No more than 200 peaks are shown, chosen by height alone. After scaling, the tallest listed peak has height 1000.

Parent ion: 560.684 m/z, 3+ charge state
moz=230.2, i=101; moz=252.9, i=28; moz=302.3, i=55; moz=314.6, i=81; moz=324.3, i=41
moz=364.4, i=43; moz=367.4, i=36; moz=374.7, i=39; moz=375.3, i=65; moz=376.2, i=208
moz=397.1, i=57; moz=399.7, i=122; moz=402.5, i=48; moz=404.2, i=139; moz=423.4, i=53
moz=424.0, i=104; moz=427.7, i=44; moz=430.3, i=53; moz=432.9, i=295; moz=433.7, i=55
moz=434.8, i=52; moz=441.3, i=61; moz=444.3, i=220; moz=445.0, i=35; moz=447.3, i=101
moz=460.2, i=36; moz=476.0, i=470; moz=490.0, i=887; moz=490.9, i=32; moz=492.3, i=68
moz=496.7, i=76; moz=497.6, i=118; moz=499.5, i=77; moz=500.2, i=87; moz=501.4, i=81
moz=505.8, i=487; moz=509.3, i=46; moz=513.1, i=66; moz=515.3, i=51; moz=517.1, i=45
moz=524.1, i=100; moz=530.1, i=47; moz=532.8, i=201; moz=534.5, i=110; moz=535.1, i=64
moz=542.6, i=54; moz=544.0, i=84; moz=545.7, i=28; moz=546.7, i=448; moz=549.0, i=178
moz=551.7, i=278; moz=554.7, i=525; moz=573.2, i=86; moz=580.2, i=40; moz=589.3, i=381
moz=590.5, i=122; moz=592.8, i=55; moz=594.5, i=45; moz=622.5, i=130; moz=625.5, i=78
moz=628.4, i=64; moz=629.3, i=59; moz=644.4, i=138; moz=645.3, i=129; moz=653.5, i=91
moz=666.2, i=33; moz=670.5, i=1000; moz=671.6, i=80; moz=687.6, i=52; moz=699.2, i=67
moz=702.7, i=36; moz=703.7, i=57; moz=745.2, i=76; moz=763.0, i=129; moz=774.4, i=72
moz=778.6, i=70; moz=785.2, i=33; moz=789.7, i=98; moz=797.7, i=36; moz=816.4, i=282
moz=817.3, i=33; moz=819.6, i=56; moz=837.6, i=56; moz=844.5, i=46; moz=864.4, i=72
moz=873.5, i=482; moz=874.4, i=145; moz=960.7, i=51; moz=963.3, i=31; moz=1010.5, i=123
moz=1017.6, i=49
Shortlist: {"(+229.16)-TLLLHGNIITSLR": "99%"}
Calculated monoisotopic mass: 1679.0297 Da
Intensity explained: 51%
Neutral mass: 1679.030 Da
Annotation: 399.7 (y7-H2O^2), 404.2 (b5^2), 432.9 (b6^2), 444.3 (b2), 490.0 (b7^2), 505.8 (y9^2), 546.7 (b8^2), 554.7 (p-H2O^3), 589.3 (y5), 644.4 (b10-H2O^2), 653.5 (b10^2), 670.5 (b4), 671.6 (b4 isotope), 816.4 (y7), 817.3 (y7 isotope), 864.4 (b6), 873.5 (y8), 874.4 (y8 isotope), 1010.5 (y9)

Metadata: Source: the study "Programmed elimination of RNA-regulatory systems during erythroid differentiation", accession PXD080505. The study covers Homo sapiens and Mus musculus. Sample conditions: material: sorted blood reticulocytes; method: TMT multiplexed, SPS-MS3 with FAIMS; fraction: BPRP fraction 12. Cleaved with trypsin. Peptide fragmentation: CID. Fragment m/z values are accurate only to about 0.5.